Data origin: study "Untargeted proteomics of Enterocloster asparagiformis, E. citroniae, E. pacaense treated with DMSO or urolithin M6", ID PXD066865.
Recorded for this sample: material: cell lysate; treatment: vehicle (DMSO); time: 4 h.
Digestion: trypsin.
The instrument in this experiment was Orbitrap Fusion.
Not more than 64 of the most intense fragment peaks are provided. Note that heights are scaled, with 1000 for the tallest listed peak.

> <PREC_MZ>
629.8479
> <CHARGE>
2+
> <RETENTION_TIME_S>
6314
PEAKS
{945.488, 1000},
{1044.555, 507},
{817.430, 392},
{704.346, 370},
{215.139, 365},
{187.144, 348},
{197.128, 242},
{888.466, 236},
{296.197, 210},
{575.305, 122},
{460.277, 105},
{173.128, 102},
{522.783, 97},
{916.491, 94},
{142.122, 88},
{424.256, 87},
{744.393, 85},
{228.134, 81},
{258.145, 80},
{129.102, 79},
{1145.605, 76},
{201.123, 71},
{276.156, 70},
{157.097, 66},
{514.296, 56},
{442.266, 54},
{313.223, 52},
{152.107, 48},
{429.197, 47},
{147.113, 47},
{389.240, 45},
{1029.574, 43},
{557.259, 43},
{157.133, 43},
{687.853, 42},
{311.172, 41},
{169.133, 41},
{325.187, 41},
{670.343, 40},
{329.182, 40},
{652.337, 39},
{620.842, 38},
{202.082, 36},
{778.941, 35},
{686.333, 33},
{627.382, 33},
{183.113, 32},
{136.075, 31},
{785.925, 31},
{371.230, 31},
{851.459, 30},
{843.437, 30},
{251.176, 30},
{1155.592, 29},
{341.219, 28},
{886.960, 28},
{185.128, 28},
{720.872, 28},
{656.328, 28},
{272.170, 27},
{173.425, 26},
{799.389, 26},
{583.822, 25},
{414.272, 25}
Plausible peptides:
1) LTVGAIEDAIEK, probability 0.99
PTMs: none; Precursor mass error: -0.3 ppm; Explained intensity: 81%; Bond coverage: 11 of 11; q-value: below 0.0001; Order not shown by the fragments: none
Peak assignments:
y(1)-H2O+: 129.10
y(1)+: 147.11
VG internal: 157.10
AI-CO internal: 157.13
TV-CO internal: 173.13
TV-H2O internal: 183.11
AI internal: 185.13
a(2)+: 187.14
b(2)-H2O+: 197.13
TV internal: 201.12
b(2)+: 215.14
VGA internal: 228.13
y(2)-H2O+: 258.15
y(2)+: 276.16
b(3)-H2O+: 296.20
TVGA internal: 329.18
VGAI internal: 341.22
b(4)+: 371.23
y(3)+: 389.24
a(5)+: 414.27
b(5)-H2O+: 424.26
AIED internal: 429.20
b(5)+: 442.27
y(4)+: 460.28
y(10)++: 522.78
y(5)+: 575.31
p-H2O++: 620.84
y(6)-H2O+: 686.33
y(6)+: 704.35
y(7)+: 817.43
y(8)+: 888.47
y(9)+: 945.49
y(10)+: 1044.56
y(11)+: 1145.61
Probable second peptide in the scan: NSDIQYHIGTMIEIPR (3+), giving b(2)+ 202.08, y(2)+ 272.17, y(4)+ 514.30, y(5)+ 627.38, y(8)+ 916.49, y(9)+ 1029.57